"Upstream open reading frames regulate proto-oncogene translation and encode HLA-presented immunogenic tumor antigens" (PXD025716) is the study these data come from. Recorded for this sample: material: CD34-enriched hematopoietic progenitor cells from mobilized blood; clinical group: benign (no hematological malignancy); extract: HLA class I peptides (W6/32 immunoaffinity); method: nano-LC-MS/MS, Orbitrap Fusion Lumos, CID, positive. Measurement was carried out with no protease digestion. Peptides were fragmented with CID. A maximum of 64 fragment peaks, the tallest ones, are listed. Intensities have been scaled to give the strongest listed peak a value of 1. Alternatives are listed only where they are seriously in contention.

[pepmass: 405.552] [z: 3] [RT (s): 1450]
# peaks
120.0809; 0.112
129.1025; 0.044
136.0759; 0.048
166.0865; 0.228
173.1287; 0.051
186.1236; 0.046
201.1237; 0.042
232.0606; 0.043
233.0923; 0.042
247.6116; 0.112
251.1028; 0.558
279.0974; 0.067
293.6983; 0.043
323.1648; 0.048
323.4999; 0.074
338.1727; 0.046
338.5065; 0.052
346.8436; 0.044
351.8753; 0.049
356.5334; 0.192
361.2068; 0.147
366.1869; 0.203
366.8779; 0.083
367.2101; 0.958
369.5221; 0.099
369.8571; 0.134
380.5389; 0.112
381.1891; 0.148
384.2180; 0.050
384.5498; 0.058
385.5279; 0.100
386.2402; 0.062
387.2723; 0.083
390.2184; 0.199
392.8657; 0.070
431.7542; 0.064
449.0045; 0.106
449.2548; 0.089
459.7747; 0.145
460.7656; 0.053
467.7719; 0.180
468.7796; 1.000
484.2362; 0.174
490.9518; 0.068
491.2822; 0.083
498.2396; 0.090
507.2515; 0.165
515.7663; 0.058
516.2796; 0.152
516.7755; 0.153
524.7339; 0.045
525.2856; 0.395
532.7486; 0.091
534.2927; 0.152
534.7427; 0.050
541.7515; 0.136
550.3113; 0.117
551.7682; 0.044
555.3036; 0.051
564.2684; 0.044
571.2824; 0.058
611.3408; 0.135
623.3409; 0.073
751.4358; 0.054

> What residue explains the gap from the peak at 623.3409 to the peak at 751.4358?
Difference 128.0949, in line with lysine (K) (residue mass 128.0950).

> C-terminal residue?
Residue: phenylalanine (F).

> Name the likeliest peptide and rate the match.
DYGKKSKLEF, probability 0.99

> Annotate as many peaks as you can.
120.0809 imm. F, 136.0759 imm. Y, 166.0865 y1, 186.1236 GK internal, 251.1028 a2, 279.0974 b2, 367.2101 y9 3+, 431.7542 y7-NH3 2+, 459.7747 y8-H2O 2+, 460.7656 b8 2+, 468.7796 y8 2+, 516.2796 b9-H2O 2+, 516.7755 b9-NH3 2+, 525.2856 b9 2+, 550.3113 y9 2+, 623.3409 y5, 751.4358 y6